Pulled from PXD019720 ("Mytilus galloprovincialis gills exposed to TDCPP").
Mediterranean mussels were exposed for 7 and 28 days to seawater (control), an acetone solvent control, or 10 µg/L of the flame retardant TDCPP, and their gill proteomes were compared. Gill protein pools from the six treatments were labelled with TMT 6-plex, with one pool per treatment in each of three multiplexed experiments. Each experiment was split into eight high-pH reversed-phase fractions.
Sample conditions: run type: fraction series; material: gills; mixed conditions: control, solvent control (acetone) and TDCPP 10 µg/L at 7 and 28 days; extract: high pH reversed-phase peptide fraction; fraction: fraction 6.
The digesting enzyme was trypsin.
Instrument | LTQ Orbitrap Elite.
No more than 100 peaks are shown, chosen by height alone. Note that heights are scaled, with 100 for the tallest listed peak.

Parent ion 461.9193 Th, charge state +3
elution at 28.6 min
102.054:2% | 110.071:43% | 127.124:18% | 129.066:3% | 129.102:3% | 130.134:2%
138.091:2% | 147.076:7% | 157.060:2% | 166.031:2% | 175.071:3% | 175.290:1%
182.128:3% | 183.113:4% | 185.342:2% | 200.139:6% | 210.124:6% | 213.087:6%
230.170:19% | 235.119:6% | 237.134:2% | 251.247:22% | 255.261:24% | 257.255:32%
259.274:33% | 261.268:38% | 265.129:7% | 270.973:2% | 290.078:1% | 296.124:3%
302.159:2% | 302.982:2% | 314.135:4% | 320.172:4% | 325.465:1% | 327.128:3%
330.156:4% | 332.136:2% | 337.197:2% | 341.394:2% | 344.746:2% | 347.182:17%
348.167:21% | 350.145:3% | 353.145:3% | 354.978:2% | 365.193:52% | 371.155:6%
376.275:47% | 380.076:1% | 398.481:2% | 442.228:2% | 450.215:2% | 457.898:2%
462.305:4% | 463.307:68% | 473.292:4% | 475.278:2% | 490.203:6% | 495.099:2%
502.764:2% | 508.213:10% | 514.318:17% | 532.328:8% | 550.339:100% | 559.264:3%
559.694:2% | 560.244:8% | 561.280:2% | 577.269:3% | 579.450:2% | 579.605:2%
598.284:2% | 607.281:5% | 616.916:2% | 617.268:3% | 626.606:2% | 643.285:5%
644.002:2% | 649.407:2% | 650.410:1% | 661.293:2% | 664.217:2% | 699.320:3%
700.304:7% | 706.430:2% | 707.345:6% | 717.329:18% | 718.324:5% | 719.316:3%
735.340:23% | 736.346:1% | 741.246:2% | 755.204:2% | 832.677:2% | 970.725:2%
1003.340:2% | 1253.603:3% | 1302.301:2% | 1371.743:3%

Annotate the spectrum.
376.275 [y1], 550.339 [y3], 649.407 [y4], 706.430 [y5], 365.193 [b3], 577.269 [b5], 735.340 [b7], 532.328 [y3-H2O], 210.124 [b2-H2O], 347.182 [b3-H2O], 348.167 [b3-NH3], 559.264 [b5-H2O], 560.244 [b5-NH3], 661.293 [b6-NH3], 717.329 [b7-H2O], 200.139 [a2], 337.197 [a3], 707.345 [a7], 147.076 [internal SS-CO], 157.060 [internal SS-H2O], 175.071 [internal SS], 213.087 [internal PD], 235.119 [internal HP], 237.134 [internal VH], 296.124 [internal PDT-H2O], 314.135 [internal PDT], 350.145 [internal HPD], 371.155 [internal PDTG], 110.071 [imm. H], 230.170 [tag ion], 127.124 [tag reporter], 130.134 [tag reporter], 650.410 [y4 iso1], 736.346 [b7 iso1]

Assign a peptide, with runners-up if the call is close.
QVHPDTGVSSK(+229.16) (0.99)

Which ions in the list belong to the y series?
y1, y3, y4 and y5.

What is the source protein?
Histone H2B (H2B, Q6WV85), residues 46 to 56.